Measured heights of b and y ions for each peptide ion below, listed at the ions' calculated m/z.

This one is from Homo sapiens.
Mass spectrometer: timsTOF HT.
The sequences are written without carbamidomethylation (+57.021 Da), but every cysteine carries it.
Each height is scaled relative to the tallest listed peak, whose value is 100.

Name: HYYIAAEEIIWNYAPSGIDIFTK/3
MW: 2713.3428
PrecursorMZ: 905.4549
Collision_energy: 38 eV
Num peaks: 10
301.130 70 b2+
545.764 89 b9++
577.277 98 b4+
648.314 55 b5+
833.899 100 b13++
880.477 44 y8+
977.436 41 b8+
977.530 81 y9+
1090.520 41 b9+
1203.604 76 b10+

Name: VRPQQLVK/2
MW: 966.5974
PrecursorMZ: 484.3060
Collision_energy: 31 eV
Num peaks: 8
246.181 26 y2+
353.230 35 b3+
481.288 59 b4+
609.347 100 b5+
615.382 37 y5+
712.435 16 y6+
722.431 20 b6+
821.499 36 b7+

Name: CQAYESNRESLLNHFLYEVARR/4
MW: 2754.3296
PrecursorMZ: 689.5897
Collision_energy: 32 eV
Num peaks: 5
289.096 37 b2+
523.197 67 b4+
527.296 89 y8++
873.968 82 y14++
952.018 100 y15++

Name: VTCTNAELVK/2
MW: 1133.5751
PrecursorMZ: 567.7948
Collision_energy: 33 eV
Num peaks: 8
359.265 59 y3+
488.308 45 y4+
559.345 73 y5+
673.388 100 y6+
774.436 70 y7+
776.324 51 b7+
934.466 85 y8+
1035.514 63 y9+

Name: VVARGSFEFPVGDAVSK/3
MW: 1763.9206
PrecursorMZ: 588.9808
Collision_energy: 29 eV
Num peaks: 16
386.714 57 y8++
404.250 22 y4+
423.727 23 b8++
460.248 24 y9++
519.277 21 y5+
545.788 20 b10++
570.336 37 b6+
576.299 88 y6+
675.367 61 y7+
717.404 48 b7+
748.381 17 y14++
772.420 54 y8+
783.899 20 y15++
846.447 100 b8+
919.488 20 y9+
993.515 24 b9+

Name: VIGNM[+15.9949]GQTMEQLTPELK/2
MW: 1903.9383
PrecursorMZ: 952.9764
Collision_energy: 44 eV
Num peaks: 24
213.160 30 b2+
260.197 15 y2+
270.181 17 b3+
384.224 40 b4+
389.239 8 y3+
486.292 100 y4+
531.260 21 b5+
587.340 82 y5+
588.281 14 b6+
700.424 70 y6+
716.340 40 b7+
817.387 24 b8+
828.483 23 y7+
948.428 12 b9+
957.525 34 y8+
1077.470 15 b10+
1088.566 15 y9+
1189.613 14 y10+
1205.529 13 b11+
1317.672 15 y11+
1318.613 17 b12+
1374.693 12 y12+
1419.661 11 b13+
1521.729 14 y13+

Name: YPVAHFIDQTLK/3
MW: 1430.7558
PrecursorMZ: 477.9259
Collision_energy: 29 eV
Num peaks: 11
361.245 35 y3+
489.303 49 y4+
501.274 84 y8++
536.267 100 b9++
536.793 36 y9++
586.327 75 y10++
604.330 21 y5+
715.356 36 b6+
717.414 83 y6+
864.483 41 y7+
1001.541 52 y8+

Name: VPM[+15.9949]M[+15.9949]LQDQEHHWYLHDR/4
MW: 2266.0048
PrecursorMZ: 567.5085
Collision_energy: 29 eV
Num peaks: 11
344.164 67 b3+
427.205 65 y3+
491.199 48 b4+
513.749 100 y7++
540.289 32 y4+
582.278 79 y8++
703.352 59 y5+
768.342 61 y11++
888.914 35 y13++
889.432 56 y6+
1420.651 50 y10+

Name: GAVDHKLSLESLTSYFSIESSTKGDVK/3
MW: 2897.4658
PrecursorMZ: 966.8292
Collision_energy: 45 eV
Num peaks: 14
532.285 39 y10++
546.325 52 y5+
625.841 91 b12++
676.364 100 b13++
721.399 54 b7+
801.412 25 b15++
821.436 31 y8+
918.462 45 b17++
950.479 39 y9+
989.486 37 y18++
1050.558 56 b10+
1063.563 52 y10+
1150.595 28 y11+
1297.663 60 y12+